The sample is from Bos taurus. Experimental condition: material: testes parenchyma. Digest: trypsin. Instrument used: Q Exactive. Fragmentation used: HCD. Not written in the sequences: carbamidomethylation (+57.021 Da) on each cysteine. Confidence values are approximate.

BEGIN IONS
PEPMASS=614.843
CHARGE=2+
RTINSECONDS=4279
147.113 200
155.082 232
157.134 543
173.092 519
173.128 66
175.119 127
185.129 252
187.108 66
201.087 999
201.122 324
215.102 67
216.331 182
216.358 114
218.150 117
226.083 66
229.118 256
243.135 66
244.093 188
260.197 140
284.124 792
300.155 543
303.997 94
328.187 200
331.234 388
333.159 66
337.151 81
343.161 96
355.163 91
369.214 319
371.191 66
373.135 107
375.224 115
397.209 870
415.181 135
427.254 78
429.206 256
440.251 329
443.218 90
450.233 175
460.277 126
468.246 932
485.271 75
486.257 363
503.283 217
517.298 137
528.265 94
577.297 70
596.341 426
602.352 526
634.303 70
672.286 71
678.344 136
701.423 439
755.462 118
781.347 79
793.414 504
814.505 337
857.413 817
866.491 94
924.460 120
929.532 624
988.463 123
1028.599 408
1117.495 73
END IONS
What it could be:
  AEVDLVVQDLK	99%
Mods: none
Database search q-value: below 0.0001
Protein match: Selenocysteine lyase (SCLY, A2VDS1)
Location: 417-427
Protein's organism: Bos taurus
What each peak is: 147.113 = y1; 173.092 = a2; 201.087 = b2; 260.197 = y2; 300.155 = b3; 328.187 = internal VDL; 343.161 = internal VQD; 375.224 = y3; 415.181 = b4; 427.254 = internal VDLV; 485.271 = y4-H2O; 486.257 = y4-NH3; 503.283 = y4; 528.265 = b5; 602.352 = y5; 701.423 = y6; 814.505 = y7; 929.532 = y8; 1028.599 = y9